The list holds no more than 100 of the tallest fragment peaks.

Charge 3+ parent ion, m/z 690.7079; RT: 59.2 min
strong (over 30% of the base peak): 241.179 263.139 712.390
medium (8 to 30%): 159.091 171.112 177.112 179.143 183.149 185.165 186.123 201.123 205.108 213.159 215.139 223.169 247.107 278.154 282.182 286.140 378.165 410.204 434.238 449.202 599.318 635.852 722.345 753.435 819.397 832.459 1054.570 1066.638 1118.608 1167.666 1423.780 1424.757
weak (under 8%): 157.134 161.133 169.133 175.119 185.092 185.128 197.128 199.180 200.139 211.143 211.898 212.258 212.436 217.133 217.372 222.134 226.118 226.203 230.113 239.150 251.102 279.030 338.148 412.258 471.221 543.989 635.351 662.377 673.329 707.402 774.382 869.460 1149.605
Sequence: AVDYVVPGPGKLTLTWK[+226.0776]
Match probability: 25%
Competing matches: AVDYVVPGPGK[+226.0776]LTLTWK (10%)
The fragments leave the site open.
Precursor neutral mass: 2069.102 Da
Peak identities (top candidate): 159.091 is W immonium, 171.112 is b2, 286.140 is b3, 449.202 is b4, 635.351 is y9²⁺, 712.390 is y11²⁺, 1423.780 is y11

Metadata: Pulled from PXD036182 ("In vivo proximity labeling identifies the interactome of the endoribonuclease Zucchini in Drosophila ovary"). The specimen is from Drosophila melanogaster. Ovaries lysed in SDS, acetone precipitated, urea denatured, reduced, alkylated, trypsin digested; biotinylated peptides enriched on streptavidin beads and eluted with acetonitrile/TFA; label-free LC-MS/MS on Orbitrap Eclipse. Digestion enzyme: trypsin. The mass spectrometer used was Orbitrap Eclipse, with HCD as the fragmentation method.